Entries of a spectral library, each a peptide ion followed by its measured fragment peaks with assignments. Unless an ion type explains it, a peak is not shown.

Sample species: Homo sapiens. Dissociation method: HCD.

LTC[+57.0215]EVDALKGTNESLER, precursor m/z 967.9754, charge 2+
133.043 35.9 imm(C(cam))
175.119 48.1 y1
187.146 7.8 a2
215.140 9.0 b2
262.085 32.8 int(TC[+57.0215])
287.139 6.4 y2-17
290.079 40.2 int(C[+57.0215]E)
357.159 12.2 b3-18
389.150 26.9 int(C[+57.0215]EV)
391.129 24.3 int(TC[+57.0215]E)
504.211 6.9 b4
504.279 20.6 y4
747.356 6.9 y6
848.402 10.6 y7
905.433 100.0 y8
1033.526 59.6 y9
1146.609 30.4 y10
1217.641 45.5 y11
1332.675 31.3 y12
Assignment confidence: 0.99

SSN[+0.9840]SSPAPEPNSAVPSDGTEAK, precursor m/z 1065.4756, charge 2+
169.097 2.4 int(PA)
199.108 1.4 int(PE-28)
227.103 4.0 int(PE)
272.089 2.7 b3-18
290.100 2.6 b3
395.193 8.0 int(PAPE)
446.151 6.8 b5-18
458.187 2.9 int(PSDGT)
464.160 2.0 b5
469.243 3.2 int(PNSAV)
505.265 9.1 y5
561.218 2.4 b6
614.246 3.8 b7-18
632.256 8.3 b7
636.809 8.6 y13^2
749.857 20.1 y15^2
804.375 100.0 y8
833.898 36.4 y17^2
840.348 3.1 b9-18
858.352 8.3 b9
877.411 3.1 y18^2
903.446 12.3 y9
1061.520 3.6 y11
1272.611 33.7 y13
1326.584 10.2 b14
1498.706 28.9 y15
1649.758 2.7 y17-17
1666.797 3.4 y17
Assignment confidence: 0.99

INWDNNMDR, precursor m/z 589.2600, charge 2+
129.112 3.0 imm(R)
159.092 22.0 imm(W)
175.119 34.5 y1
200.139 6.2 a2
211.108 26.3 b2-17
228.134 74.3 b2
290.147 7.0 y2
414.218 4.9 b3
416.154 4.1 int(NWD)
421.191 4.6 y3
535.232 9.7 y4
649.272 48.6 y5
764.298 44.5 y6
950.376 100.0 y7
1064.422 19.2 y8
1065.423 21.4 y8 iso1
Assignment confidence: 0.90

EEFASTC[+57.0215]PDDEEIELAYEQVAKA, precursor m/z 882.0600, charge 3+
200.140 41.7 y2-18
201.124 26.8 y2-17
213.087 22.2 int(PD)
215.140 30.7 int(EI-28)
218.150 81.3 y2
228.135 22.0 int(QV)
240.097 15.3 int(EQ-18)
241.082 16.6 b2-18
243.134 32.6 int(EI)
258.108 19.0 int(EQ)
259.092 47.8 b2
289.188 42.7 y3
293.114 22.9 int(YE)
328.116 31.8 int(PDD)
364.150 15.3 int(AYE)
388.150 57.2 b3-18
388.256 29.2 y4
406.160 27.6 b3
421.173 33.3 int(YEQ)
457.155 27.8 int(PDDE)
477.200 20.6 b4
492.212 16.4 int(AYEQ)
516.313 21.3 y5
586.200 66.6 int(PDDEE)
645.359 45.6 y6
699.285 19.7 int(PDDEEI)
807.302 19.2 b7-18
808.427 92.4 y7
825.300 36.6 b7
879.462 100.0 y8
992.544 59.1 y9
1121.590 62.9 y10
1234.676 25.0 y11
1281.467 15.3 b11
1392.490 14.7 b12-18
1410.512 52.2 b12
Assignment confidence: 0.99

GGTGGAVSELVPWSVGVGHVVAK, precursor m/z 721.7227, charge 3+
129.102 5.4 y1-18
141.066 6.5 int(GT-18)
147.113 6.7 y1
159.077 5.6 int(GT)
198.087 12.5 b3-18
216.098 15.5 b3
217.082 16.0 int(SE)
218.150 12.2 y2
243.134 6.5 int(EL)
255.109 17.6 b4-18
256.144 11.4 int(PW-28)
273.120 6.9 b4
284.139 27.0 int(PW)
285.157 5.6 int(GGAV)
312.129 18.9 b5-18
317.220 10.4 y3
330.167 55.5 int(SEL)
353.160 10.8 int(PWS-18)
371.171 8.8 int(PWS)
383.168 79.4 b6-18
401.180 8.2 b6
416.287 6.6 y4
429.235 41.2 int(VSEL)
472.250 8.1 a7
482.236 67.3 b7-18
500.243 9.1 b7
553.348 7.3 y5
569.262 7.8 b8-18
610.369 30.8 y6
618.350 40.5 y12^2
667.883 6.2 y13^2
698.311 10.1 b9-18
709.435 10.2 y7
766.458 54.9 y8
811.396 16.4 b10-18
832.466 9.9 y16^2
832.967 13.5 y16^2 iso1
865.529 15.6 y9
910.463 23.5 b11-18
928.478 8.3 b11
952.557 28.3 y10
1235.691 100.0 y12
Assignment confidence: 0.99